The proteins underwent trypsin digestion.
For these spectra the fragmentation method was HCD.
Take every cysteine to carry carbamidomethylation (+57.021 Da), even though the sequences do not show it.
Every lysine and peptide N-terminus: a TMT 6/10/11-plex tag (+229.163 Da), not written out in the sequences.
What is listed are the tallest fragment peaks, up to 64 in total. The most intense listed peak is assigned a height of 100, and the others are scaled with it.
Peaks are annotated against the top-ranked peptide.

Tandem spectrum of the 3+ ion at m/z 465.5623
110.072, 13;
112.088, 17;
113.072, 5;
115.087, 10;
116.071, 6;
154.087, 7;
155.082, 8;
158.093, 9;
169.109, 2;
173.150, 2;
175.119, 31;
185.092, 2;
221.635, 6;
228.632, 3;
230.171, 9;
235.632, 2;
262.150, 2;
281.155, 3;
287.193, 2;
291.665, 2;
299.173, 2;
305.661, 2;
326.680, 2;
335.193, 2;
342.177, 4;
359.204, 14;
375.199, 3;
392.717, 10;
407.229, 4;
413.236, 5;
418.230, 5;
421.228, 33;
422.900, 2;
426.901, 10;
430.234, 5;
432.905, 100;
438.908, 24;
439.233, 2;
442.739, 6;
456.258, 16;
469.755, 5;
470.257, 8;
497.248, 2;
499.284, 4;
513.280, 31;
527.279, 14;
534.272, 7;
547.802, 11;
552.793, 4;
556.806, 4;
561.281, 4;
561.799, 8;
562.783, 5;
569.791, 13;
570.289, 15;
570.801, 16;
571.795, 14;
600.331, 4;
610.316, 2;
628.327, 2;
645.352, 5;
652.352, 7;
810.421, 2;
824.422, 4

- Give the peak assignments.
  {"y1+ +R": 175.12, "y2+ +S": 262.15, "y3+ +P": 359.20, "y4+ +P": 456.26, "y4++": 228.63, "y5+ +G": 513.28, "y6++ +R": 335.19, "y9++ +GGT": 442.74, "b1+ +G": 287.19, "y1-NH3+": 158.09, "y3-NH3+": 342.18, "y4-NH3+": 439.23, "y6-NH3+": 652.35, "y6-NH3++": 326.68, "y8-NH3+": 810.42, "b3-H3PO4+": 413.24, "b4-H3PO4+": 470.26, "b5-H3PO4+": 527.28, "b6-H3PO4+": 628.33, "b7-H3PO4++": 392.72, "b8-H3PO4++": 421.23, "b9-H3PO4++": 469.76, "b11-H3PO4++": 561.80, "parent-H3PO4+++": 432.91, "internal GP": 155.08, "internal PS": 185.09, "imm. R-NH3": 112.09, "intact tag": 230.17}

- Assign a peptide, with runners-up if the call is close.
  GGS[Phospho]GGTRGPPSR
Confidence in the match: 99%
Runners-up: none

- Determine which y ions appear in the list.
  y1, y2, y3, y4, y5, y6 and y9.

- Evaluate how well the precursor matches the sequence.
  The computed m/z is 465.5628; the error is therefore -1.1 ppm.

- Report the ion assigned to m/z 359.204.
  The peak at m/z 359.204 is the ion y3+, which here means the last 3 residues (PSR), charge 1+.

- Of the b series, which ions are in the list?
  b1.